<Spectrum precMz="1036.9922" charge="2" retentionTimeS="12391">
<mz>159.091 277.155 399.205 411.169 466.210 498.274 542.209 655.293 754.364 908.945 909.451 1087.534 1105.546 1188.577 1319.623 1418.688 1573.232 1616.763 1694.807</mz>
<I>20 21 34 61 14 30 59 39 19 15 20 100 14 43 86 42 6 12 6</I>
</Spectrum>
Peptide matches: {"C[+39.9949]IPGMLVMTPSDENELRK": "possible, 40%"}
Observed mass: 2071.970 Da
Peaks accounted for: 1087.53 y9+; 1319.62 y11+; 411.17 b4+; 542.21 b5+; 1188.58 y10+; 1418.69 y12+; 655.29 b6+; 399.21 internal IPGM; 498.27 internal PGMLV; 909.45 y16++ M+1; 754.36 b7+; 908.95 y16++

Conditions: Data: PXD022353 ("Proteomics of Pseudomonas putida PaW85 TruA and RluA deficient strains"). Material from Pseudomonas putida KT2440 was analysed. The sample: strain: PaW85 (KT2440 isogenic); material: whole cells; genotype: wild type; medium: M9 glucose + casamino acids; time: mid-log phase. Enzymatic digestion was performed using trypsin. What were the spectra measured on? LTQ Orbitrap XL.